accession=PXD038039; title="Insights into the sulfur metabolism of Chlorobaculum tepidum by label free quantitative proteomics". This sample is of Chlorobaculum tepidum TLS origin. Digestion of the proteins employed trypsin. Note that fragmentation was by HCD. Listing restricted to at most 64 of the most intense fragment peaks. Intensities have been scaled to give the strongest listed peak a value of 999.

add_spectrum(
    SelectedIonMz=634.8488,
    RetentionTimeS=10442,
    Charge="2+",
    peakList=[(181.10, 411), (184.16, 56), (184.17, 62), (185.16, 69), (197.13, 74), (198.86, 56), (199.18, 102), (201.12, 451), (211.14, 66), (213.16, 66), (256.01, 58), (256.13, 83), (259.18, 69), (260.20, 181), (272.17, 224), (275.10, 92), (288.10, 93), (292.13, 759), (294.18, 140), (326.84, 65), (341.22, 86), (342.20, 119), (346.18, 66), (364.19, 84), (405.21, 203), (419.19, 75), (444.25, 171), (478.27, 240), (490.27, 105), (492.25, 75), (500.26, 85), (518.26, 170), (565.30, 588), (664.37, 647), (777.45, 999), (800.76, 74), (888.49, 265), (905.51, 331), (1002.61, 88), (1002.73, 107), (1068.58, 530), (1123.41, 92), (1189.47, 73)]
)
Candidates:
1) SIYQLVSSMIK 99%
PTMs: none; Elemental formula: C57H97N13O17S; Share of listed intensity explained: 70%; Bond coverage: 7 of 10; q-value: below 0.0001
Peak labels: y2 260.20 | y4 478.27 | y5 565.30 | y6 664.37 | y7 777.45 | y8 905.51 | y9 1068.58 | b2 201.12 | b3 364.19 | b4 492.25 | y8-17 888.49 | y8-18^2+ 444.25 | b3-18 346.18 | internal-LV-28 185.16 | internal-LV 213.16 | internal-YQ 292.13 | internal-QLV 341.22 | internal-IYQ 405.21 | internal-SSMI 419.19